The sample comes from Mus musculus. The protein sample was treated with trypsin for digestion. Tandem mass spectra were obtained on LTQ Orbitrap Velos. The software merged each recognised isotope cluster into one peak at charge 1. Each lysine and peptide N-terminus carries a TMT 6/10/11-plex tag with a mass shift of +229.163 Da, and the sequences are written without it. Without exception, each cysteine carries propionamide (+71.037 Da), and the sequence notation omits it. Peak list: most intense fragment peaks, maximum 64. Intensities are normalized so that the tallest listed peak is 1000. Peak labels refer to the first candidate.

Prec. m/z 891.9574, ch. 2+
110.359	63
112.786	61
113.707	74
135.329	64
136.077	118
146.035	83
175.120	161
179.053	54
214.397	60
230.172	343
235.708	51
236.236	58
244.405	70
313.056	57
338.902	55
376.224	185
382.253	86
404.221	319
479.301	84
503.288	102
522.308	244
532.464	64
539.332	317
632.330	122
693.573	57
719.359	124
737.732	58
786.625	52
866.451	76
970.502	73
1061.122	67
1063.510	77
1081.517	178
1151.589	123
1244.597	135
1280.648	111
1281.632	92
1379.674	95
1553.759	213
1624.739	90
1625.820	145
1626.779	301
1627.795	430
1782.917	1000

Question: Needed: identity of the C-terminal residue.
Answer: R = arginine.

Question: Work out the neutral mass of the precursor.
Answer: The expression (m/z − 1.00728) × 2 evaluates to 1781.900 Da.

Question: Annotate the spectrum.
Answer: imm(Y) at 136.08; y(1) at 175.12; cleaved tag at 230.17; a(1) at 376.22; b(1) at 404.22; b(2) at 503.29; y(5)-NH3 at 522.31; y(5) at 539.33; b(3) at 632.33; b(4) at 719.36; b(7)-H2O at 1063.51; b(7) at 1081.52; y(10) at 1151.59; b(8) at 1244.60; y(11) at 1280.65; y(12) at 1379.67; prec at 1782.92

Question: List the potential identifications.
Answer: CVESFSQYPPLGR [secure, 99%]

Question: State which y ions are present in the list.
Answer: y1, y5, y10, y11 and y12.

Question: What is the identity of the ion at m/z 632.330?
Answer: The m/z 632.330 peak is b(3), meaning the first 3 residues (CVE), charge 1+.